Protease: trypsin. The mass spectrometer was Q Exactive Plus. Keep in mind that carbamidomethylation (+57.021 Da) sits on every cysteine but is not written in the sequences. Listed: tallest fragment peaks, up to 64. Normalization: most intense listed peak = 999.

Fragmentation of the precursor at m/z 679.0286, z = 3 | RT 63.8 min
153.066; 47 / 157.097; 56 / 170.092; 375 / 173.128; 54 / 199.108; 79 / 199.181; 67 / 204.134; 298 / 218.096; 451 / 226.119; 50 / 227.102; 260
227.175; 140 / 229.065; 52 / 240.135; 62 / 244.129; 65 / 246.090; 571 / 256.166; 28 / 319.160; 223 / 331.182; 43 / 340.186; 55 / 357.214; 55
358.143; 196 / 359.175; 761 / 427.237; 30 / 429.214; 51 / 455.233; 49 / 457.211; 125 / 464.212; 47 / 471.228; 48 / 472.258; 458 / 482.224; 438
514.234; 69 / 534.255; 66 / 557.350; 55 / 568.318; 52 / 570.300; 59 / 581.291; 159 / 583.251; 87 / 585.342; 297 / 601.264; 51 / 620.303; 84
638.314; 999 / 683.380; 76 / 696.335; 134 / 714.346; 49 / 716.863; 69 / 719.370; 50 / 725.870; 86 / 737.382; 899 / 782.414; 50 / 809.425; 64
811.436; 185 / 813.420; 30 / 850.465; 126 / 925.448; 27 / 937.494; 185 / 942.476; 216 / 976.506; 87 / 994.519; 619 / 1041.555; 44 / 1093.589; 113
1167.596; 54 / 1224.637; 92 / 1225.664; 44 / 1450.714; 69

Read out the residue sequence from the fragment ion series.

Precursor at m/z 679.0286 and 3+, hence neutral mass 2034.064 Da.

y-ion ladder, read starting at the C-terminus, from H2O plus a proton (19.018):
y2 204.134: +185.116 = a mass that would fit G + K
y3 319.160: +115.026 = maybe D
y4 482.224: +163.064 = Y
y5 581.291: +99.067 = V
y6 638.314: +57.023 = G
y7 737.382: +99.068 = V
y8 850.465: +113.083 = L/I
y9 937.494: +87.029 = S
y10 994.519: +57.025 = G
y11 1093.589: +99.070 = V
y12 1224.637: +131.048 = M
y14 1450.714: +226.077 = a mass that would fit E + P
The last y ion falls 584.36 short of MH+, which corresponds to a stretch of undetermined residues

b ladder from the N-terminus, baseline proton = 1.007:
b2 246.090: +245.083 = a mass that would fit M + N
b3 359.175: +113.085 = L/I
b4 472.258: +113.083 = L/I
b5 585.342: +113.084 = L/I
b7 811.436: +226.094 = a mass that would fit E + P
b8 942.476: +131.040 = M
b9 1041.555: +99.079 = V

What the steps support is <gap 245.083>LLL<gap 226.094>MVGSLVGVY<gap 115.026><gap 185.116>; they leave the rest open. Each L may be isoleucine.

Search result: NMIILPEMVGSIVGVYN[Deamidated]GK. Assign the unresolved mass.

The gap of 245.083 is NM, calculated 245.083.
The gap of 226.094 is PE, calculated 226.095.
The gap of 115.026 is N[Deamidated], calculated 115.027.
The gap of 185.116 is GK, calculated 185.116.
Its calculated mass is 2034.053 Da, and the precursor gives 2034.064.

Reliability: 90%
Assignments: 157.097 [internal VG] | 199.108 [internal PE-CO] | 199.181 [internal II-CO] | 204.134 [y2] | 218.096 [a2] | 226.119 [internal VGS-H2O] | 227.102 [internal PE] | 227.175 [internal II] | 229.065 [b2-NH3] | 244.129 [internal VGS] | 246.090 [b2] | 256.166 [internal VGV] | 319.160 [y3] | 331.182 [a3] | 340.186 [internal LPE] | 357.214 [internal VGSI] | 358.143 [internal PEM] | 359.175 [b3] | 455.233 [b4-NH3] | 457.211 [internal PEMV] | 464.212 [y4-H2O] | 471.228 [internal LPEM] | 472.258 [b4] | 482.224 [y4] | 514.234 [internal PEMVG] | 557.350 [a5] | 568.318 [b5-NH3] | 581.291 [y5] | 585.342 [b5] | 601.264 [internal PEMVGS] | 638.314 [y6] | 716.863 [y14-H2O^2] | 725.870 [y14^2] | 737.382 [y7] | 782.414 [y15^2] | 811.436 [b7] | 850.465 [y8] | 925.448 [b8-NH3] | 937.494 [y9] | 942.476 [b8] | 976.506 [y10-H2O] | 994.519 [y10] | 1041.555 [b9] | 1093.589 [y11] | 1167.596 [b11-H2O] | 1224.637 [y12] | 1450.714 [y14]